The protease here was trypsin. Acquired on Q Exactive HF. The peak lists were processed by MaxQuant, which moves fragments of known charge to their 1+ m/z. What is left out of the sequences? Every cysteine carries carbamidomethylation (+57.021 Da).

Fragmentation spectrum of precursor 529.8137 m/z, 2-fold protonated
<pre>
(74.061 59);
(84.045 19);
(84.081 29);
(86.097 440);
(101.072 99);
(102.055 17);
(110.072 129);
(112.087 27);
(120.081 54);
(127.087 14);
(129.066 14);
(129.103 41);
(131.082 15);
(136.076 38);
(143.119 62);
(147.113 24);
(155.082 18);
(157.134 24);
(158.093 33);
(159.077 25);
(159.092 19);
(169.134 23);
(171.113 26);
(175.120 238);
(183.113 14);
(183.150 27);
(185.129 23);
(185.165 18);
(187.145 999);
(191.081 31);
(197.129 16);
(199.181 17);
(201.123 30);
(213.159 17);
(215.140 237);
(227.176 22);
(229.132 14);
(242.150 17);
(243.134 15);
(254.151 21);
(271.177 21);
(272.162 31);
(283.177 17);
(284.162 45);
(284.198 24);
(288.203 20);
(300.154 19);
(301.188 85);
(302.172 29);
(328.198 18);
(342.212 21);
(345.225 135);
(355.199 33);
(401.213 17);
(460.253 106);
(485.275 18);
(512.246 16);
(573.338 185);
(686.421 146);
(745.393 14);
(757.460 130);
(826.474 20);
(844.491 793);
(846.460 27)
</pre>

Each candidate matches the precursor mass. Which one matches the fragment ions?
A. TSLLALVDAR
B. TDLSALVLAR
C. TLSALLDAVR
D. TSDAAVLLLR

Answer: C

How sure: 99%
Fragment ions: 74.061 (a1+) | 86.097 (imm L/I) | 112.087 (imm R-NH3) | 131.082 (internal SA-CO) | 143.119 (internal AV-CO) | 157.134 (internal AL-CO) | 158.093 (y1-NH3+) | 159.077 (internal SA) | 171.113 (internal AV) | 175.120 (y1+) | 183.113 (internal LS-H2O) | 185.129 (internal AL) | 187.145 (a2+) | 197.129 (b2-H2O+) | 199.181 (internal LL-CO) | 201.123 (internal LS) | 215.140 (b2+) | 227.176 (internal LL) | 254.151 (internal LSA-H2O) | 272.162 (internal LSA) | 284.162 (b3-H2O+) | 300.154 (internal LDA) | 302.172 (b3+) | 328.198 (y3-NH3+) | 345.225 (y3+) | 355.199 (b4-H2O+) | 460.253 (y4+) | 573.338 (y5+) | 686.421 (y6+) | 757.460 (y7+) | 826.474 (y8-H2O+) | 844.491 (y8+)